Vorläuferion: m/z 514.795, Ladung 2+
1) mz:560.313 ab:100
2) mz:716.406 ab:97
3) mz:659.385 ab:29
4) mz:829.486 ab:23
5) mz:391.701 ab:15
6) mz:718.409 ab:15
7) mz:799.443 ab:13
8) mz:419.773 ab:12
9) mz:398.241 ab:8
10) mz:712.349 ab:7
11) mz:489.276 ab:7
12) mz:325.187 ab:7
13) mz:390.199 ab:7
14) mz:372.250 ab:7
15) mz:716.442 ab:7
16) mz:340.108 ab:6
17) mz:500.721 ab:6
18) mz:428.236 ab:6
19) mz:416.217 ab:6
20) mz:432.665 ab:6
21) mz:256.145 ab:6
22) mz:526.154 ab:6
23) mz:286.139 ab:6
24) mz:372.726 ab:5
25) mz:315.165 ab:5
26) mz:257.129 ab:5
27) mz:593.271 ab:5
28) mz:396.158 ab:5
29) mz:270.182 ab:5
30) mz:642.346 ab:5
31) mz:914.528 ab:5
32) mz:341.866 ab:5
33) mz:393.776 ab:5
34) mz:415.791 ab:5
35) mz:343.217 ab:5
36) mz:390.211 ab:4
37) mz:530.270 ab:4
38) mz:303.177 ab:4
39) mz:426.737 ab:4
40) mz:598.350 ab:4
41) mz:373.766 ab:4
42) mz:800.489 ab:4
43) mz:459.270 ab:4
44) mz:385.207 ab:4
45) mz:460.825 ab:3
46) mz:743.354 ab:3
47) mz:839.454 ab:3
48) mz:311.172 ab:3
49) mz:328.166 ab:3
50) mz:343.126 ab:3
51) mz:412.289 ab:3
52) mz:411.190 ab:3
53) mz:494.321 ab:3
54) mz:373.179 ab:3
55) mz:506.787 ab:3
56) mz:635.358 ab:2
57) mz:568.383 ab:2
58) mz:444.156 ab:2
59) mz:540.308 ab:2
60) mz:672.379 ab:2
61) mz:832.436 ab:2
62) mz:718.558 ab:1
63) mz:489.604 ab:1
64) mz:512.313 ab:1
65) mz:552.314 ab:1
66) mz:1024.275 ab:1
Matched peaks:
* 270.182 = internal-LGV
* 303.177 = y2
* 315.165 = internal-VSQ
* 373.179 = y3-NH3
* 390.211 = y3
* 489.276 = y4
* 540.308 = b7
* 560.313 = y5
* 642.346 = y6-NH3
* 659.385 = y6
* 716.406 = y7
* 829.486 = y8
Plausible peptides: {"AGALGVAVSQR": 0.99}
Mods: none; Bond coverage: 7 of 10; Source protein: PAS-containing EAL phosphodiesterase (CCNA_01140, A0A0H3C782); Location: 278-288; Taxon: Caulobacter vibrioides; Neutral mass: 1027.575 Da; Residues the ladder does not order: A1-A3, Q10-R11

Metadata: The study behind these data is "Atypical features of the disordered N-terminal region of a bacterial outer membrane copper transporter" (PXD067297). In terms of species, the sample is from Caulobacter vibrioides NA1000. Recorded for this sample: strain: NA1000; medium: PYE. Enzyme used for proteolysis: trypsin. Measurements were performed with timsTOF Pro as the instrument.